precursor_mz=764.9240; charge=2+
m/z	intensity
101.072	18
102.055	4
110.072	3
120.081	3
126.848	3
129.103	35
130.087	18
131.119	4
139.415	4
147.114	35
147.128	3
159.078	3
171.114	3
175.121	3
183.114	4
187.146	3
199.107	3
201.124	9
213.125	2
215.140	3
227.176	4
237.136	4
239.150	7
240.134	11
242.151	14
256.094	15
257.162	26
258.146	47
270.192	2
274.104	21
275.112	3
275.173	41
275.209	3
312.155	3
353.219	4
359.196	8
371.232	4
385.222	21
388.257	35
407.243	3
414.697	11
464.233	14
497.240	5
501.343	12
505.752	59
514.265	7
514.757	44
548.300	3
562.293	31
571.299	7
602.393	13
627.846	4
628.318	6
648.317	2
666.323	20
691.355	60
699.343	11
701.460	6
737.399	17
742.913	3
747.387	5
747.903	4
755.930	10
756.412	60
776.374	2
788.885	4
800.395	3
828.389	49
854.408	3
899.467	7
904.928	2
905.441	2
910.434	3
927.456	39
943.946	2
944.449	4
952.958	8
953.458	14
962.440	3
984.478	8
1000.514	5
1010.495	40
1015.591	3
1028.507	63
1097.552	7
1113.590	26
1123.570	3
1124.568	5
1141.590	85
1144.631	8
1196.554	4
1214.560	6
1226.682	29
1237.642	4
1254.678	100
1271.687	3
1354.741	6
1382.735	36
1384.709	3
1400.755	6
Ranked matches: {"RLDENAEVTLLQK": 0.99}
Theoretical neutral mass: 1527.8257 Da
Precursor error: +5.1 ppm
Backbone bonds with an ion: 10 of 12
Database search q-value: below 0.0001
Order not shown by the fragments: R1-L2, N5-A6
Identified fragments: b11 = 1254.678, b10 = 1141.590, b9 = 1028.507, prec-17^2 = 756.412, b9-18^2 = 505.752, b7 = 828.389, y2-17 = 258.146, b9^2 = 514.757, y2 = 275.173, b9-18 = 1010.495, b8 = 927.456, b12 = 1382.735, y3 = 388.257, y1 = 147.114, y1-18 = 129.103, b10-18^2 = 562.293, a11 = 1226.682, a10 = 1113.590, y2-18 = 257.162, b3 = 385.222, Imm-Q = 101.072, y1-17 = 130.087, internal LQ = 242.151, b8^2 = 464.233, y5 = 602.393, y4 = 501.343, b7^2 = 414.697, b6 = 699.343, internal VT = 201.124, y10 = 1144.631, b10^2 = 571.299, b4 = 514.265, a8 = 899.467, y12-18 = 1354.741, y6 = 701.460, b4-17 = 497.240, b10-17 = 1124.568, a9 = 1000.514, Imm-E = 102.055, b11-17 = 1237.642, internal LL = 227.176, y3-17 = 371.232, internal VT-18 = 183.114, b11^2 = 627.846, internal TL = 215.140, y7-17^2 = 407.243, y9 = 1015.591, a7 = 800.395, internal TL-28 = 187.146, b8-17 = 910.434, b2 = 270.192

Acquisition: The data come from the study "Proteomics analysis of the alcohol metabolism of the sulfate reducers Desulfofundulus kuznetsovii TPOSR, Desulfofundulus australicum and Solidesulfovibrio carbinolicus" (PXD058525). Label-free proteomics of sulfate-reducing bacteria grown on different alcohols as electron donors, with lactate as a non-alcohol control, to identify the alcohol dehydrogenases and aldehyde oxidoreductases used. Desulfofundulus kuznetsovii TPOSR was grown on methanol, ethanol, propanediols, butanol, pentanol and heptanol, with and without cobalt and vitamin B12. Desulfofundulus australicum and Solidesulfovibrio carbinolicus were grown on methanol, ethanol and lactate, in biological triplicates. Conditions of this sample: material: cells; genotype: wild type; treatment: electron donor: methanol; dose: 20 mM; medium: sulfate basal medium with cobalt and vitamin B12; time: mid-exponential phase. Proteins were proteolysed with trypsin. Instrument = Orbitrap Exploris 480; fragmentation = HCD.